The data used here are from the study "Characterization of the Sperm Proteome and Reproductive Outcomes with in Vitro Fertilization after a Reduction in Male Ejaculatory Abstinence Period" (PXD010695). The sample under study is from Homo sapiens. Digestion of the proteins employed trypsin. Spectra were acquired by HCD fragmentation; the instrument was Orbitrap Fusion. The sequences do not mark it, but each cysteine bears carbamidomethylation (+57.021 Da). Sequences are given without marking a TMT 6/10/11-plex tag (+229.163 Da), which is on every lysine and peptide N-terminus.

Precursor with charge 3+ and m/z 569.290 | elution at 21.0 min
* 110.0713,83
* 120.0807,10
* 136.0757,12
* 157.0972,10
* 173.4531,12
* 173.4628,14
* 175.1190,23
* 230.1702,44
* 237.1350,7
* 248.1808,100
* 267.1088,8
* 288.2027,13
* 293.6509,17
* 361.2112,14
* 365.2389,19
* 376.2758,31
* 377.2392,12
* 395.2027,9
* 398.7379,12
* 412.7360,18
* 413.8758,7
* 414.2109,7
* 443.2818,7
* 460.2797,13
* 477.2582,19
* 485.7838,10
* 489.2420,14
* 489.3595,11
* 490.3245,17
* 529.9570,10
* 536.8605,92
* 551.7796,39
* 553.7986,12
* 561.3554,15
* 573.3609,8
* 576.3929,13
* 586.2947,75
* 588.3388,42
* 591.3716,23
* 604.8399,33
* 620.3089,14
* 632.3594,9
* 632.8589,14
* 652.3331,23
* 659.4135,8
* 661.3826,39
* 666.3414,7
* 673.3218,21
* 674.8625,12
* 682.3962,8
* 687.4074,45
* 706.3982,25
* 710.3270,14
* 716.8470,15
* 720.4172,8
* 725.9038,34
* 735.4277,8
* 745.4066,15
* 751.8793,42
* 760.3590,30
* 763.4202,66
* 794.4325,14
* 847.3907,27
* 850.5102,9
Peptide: FLTNGPSSSPGQER
Estimated confidence: 90%
Modifications: only the fixed ones; Calculated mass: 1704.8634 Da; Explained intensity: 27%; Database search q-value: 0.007; Source protein: Myosin-14 (MYH14, Q7Z406); Protein positions: 329-342; Organism: Homo sapiens
Identified fragments: {"imm F": 120.0807, "y1+": 175.1190, "intact tag": 230.1702, "y5++": 293.6509, "b1+": 377.2392, "y3-H2O+": 414.2109, "y4+": 489.2420, "b2+": 490.3245, "b3-H2O+": 573.3609, "y5+": 586.2947, "b3+": 591.3716, "y6+": 673.3218, "b4-H2O+": 687.4074, "b5-NH3+": 745.4066, "y7+": 760.3590, "y8+": 847.3907}